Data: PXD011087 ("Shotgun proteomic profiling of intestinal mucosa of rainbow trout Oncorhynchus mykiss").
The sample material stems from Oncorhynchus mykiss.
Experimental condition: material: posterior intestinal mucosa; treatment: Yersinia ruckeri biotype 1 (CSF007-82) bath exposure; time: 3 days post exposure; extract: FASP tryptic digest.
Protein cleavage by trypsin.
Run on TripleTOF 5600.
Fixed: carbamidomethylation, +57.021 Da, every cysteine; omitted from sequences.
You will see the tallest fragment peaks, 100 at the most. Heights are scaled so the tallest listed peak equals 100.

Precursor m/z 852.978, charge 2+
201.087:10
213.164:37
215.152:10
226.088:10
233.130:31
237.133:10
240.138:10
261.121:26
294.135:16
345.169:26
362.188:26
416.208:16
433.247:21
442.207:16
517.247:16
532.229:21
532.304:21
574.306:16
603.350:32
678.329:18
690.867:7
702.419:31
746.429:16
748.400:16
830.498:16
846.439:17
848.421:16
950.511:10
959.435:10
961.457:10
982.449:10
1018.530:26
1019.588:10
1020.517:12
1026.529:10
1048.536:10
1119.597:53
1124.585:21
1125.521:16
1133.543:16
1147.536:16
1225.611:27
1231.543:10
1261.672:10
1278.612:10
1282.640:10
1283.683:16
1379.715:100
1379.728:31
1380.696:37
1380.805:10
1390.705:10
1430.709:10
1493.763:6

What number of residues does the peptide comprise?
The peptide has 16 residues.

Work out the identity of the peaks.
213.164	b2
416.208	y4-NH3
433.247	y4
532.304	y5
603.350	y6
702.419	y7
1119.597	y11
1282.640	y12
1379.715	y13

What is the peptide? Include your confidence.
VLLPYTSTQVAVANTK
Confidence: almost certain

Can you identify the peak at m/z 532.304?
m/z 532.304: y5, the last 5 residues (VANTK), charge 1+.

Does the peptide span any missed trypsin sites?
None present.